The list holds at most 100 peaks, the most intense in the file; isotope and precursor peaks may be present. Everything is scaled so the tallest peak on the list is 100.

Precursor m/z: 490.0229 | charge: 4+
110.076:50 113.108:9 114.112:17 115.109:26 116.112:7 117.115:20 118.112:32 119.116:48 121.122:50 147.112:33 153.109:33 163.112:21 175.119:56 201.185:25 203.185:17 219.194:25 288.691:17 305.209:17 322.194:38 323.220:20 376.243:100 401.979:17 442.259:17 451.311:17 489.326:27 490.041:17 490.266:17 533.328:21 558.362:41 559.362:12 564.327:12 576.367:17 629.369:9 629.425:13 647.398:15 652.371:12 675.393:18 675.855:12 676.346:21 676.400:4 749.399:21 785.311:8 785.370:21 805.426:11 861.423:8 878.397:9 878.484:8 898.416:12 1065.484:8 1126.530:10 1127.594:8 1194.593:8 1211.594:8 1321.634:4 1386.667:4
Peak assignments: 113.108 tag reporter, 114.112 tag reporter, 115.109 tag reporter, 116.112 tag reporter, 117.115 tag reporter, 118.112 tag reporter, 119.116 tag reporter, 121.122 tag reporter, 175.119 y1, 305.209 tag ion, 376.243 b1, 558.362 b3-H2O, 559.362 b3-H2O iso1, 576.367 b3, 647.398 b4, 898.416 y7, 1126.530 y9
Matches: {"[iTRAQ8plex]-ALSAIADLLTNEHER": "strong, 90%"}
Modifications: an iTRAQ 8-plex tag on the N-terminus
Elemental formula: C77[13C]7H141N24[15N]O28
Backbone bonds with an ion: 6 of 14
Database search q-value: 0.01
Neutral mass: 1956.062 Da
Residues whose order the peaks leave open: L2-S3, I5-A6, D7-L8, L9-E14

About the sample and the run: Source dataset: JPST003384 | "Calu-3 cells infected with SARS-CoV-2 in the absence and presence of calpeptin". The sample originates from Homo sapiens. Experimental condition: strain: Calu-3; material: cells. Proteins were digested with trypsin. Instrument | TripleTOF 5600.